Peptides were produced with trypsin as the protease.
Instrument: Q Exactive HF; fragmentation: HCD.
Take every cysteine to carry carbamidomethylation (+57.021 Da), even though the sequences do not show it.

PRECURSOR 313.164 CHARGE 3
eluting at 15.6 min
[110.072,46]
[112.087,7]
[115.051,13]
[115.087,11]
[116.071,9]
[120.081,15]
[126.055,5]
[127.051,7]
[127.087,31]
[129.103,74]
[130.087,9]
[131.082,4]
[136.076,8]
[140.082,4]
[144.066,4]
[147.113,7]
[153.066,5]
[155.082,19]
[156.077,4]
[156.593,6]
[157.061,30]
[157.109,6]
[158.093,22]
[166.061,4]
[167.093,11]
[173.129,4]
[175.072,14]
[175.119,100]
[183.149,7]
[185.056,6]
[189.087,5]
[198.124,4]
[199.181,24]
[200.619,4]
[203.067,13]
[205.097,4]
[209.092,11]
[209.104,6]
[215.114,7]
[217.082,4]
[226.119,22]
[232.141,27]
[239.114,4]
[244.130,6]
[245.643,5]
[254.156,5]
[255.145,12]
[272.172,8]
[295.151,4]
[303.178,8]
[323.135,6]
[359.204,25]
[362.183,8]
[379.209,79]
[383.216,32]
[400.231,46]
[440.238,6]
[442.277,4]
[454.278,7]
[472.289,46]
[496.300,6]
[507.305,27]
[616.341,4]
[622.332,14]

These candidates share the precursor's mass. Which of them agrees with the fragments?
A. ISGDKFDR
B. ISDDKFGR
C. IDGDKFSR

Choice B, ISDDKFGR. Matches among the b and y ions: 1 for A, 6 for B and 1 for C.

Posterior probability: 99%
Peaks accounted for: 175.119 (y1 +R) | 232.141 (y2 +G) | 379.209 (y3 +F) | 507.305 (y4 +K) | 254.156 (y4++) | 622.332 (y5 +D) | 157.109 (y1-H2O) | 158.093 (y1-NH3) | 215.114 (y2-NH3) | 362.183 (y3-NH3) | 245.643 (y4-NH3++) | 173.129 (a2) | 112.087 (immonium R-NH3) | 120.081 (immonium F)